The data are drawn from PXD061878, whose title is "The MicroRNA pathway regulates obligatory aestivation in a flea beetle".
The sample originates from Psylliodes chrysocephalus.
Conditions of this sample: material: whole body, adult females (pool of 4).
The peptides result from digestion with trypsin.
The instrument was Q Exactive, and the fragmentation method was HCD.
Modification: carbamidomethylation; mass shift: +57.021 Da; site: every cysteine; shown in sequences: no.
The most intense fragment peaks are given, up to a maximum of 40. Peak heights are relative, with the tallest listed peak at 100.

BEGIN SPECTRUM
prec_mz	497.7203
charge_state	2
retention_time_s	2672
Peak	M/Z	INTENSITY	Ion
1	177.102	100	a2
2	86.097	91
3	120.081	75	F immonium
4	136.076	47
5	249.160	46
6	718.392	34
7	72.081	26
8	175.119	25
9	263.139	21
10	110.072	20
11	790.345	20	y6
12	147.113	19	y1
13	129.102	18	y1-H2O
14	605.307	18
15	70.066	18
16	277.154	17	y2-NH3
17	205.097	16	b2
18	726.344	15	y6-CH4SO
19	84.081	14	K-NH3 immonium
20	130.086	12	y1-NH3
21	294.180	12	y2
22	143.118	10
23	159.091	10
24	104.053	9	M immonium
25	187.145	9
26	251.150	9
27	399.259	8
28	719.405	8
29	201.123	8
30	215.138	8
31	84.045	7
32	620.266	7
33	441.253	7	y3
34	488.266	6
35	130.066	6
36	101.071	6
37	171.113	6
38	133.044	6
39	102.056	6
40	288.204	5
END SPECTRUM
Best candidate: GFSDM(ox)FFK 99%
Modified residues: oxidation on M5 | Chemical formula: C47H63N9O13S | Error: -0.6 ppm | Backbone bonds with an ion: 4 of 7 | Species: Psylliodes chrysocephalus | Neutral mass: 993.426 Da | Stretches of unproven order: G1-F2, S3-M5